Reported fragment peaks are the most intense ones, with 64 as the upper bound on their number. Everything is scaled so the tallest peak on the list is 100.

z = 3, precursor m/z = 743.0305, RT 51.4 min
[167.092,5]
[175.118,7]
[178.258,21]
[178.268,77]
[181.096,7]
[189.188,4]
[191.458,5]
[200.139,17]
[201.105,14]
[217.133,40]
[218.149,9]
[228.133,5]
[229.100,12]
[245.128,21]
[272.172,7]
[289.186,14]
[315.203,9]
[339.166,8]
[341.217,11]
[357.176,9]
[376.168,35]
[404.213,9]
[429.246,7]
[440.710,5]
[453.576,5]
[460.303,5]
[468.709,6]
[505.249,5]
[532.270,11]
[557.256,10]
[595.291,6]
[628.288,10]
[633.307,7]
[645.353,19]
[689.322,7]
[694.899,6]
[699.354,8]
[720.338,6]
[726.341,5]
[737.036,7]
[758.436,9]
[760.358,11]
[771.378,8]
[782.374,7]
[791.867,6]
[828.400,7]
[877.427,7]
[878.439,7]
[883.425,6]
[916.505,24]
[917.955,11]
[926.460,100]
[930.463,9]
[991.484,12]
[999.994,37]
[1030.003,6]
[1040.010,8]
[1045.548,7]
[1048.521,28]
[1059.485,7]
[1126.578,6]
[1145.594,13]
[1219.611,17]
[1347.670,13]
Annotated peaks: y2 +AK 218.15 | y3 +A 289.19 | y4 +D 404.21 | y5 +Q 532.27 | y6 +L 645.35 | y7 +L 758.44 | y9 +GT 916.51 | y10 +E 1045.55 | y12 +SS 1219.61 | y14 +GA 1347.67 | y15++ +H[Carbamidomethyl] 771.38 | y16++ +N 828.40 | y18++ +PV 926.46 | y19++ +F 999.99 | y20++ +P 1048.52 | y20+++ 699.35 | b2 +MP 229.10 | b3 +F 376.17 | b7++ 440.71 | b15++ 791.87 | y2-H2O 200.14 | y18-NH3++ 917.96 | y19-NH3++ 991.48 | y20-NH3++ 1040.01 | a2 201.11 | int. PF-CO 217.13 | int. PF 245.13 | int. LQD 357.18 | int. PVNH[Carbamidomethyl] 505.25 | int. PVNH[Carbamidomethyl]GA 633.31
Proposed peptide: MPFPVNH[Carbamidomethyl]GASSEGTLLQDAAK
Confidence: moderate

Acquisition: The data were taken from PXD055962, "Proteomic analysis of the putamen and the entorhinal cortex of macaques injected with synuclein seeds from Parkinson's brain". Sample details: organism: Papio (baboon). enzyme=trypsin. Data were collected with HCD fragmentation on Orbitrap Fusion Lumos.